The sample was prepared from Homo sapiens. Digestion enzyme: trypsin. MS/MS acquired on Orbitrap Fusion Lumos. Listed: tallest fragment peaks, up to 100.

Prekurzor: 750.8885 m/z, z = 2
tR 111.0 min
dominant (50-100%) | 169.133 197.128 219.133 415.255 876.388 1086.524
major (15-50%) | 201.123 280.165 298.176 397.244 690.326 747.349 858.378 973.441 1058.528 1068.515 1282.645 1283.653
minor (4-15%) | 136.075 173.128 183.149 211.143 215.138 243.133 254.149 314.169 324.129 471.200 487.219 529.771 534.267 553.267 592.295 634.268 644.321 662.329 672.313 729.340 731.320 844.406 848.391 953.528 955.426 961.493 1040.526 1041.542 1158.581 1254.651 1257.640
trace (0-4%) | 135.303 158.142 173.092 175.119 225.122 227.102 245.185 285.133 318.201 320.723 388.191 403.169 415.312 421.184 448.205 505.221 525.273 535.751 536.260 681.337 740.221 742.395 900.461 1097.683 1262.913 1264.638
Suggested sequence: EIYFHGEPIPVTV
P(correct): 0.99
Also possible: none
Calculated monoisotopic mass: 1499.7660 Da | Precursor mass error: -2.4 ppm | Backbone bonds with an ion: 9 of 12 | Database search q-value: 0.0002 | Protein's organism: Homo sapiens | Cleavage: one end was not made by the enzyme | Stretches of unproven order: E1-I2, Y3-F4, T12-V13
Assigned peaks:
136.075  Y immonium
169.133  internal PV-CO
183.149  internal PI-CO
197.128  internal PV
201.123  y2-H2O+
211.143  internal PI
215.138  a2+
219.133  y2+
225.122  b2-H2O+
227.102  internal EP
243.133  b2+
280.165  internal PVT-H2O
285.133  internal FH
298.176  internal PVT
318.201  y3+
324.129  internal HGE
388.191  b3-H2O+
397.244  y4-H2O+
415.255  y4+
421.184  internal HGEP
471.200  internal FHGE
487.219  b8++
505.221  internal YFHG
525.273  a4+
553.267  b4+
592.295  b10++
662.329  a5+
672.313  b5-H2O+
690.326  b5+
729.340  b6-H2O+
747.349  b6+
848.391  a7+
858.378  b7-H2O+
876.388  b7+
955.426  b8-H2O+
973.441  b8+
1058.528  a9+
1068.515  b9-H2O+
1086.524  b9+
1254.651  a11+
1264.638  b11-H2O+
1282.645  b11+
1283.653  b11+ 13C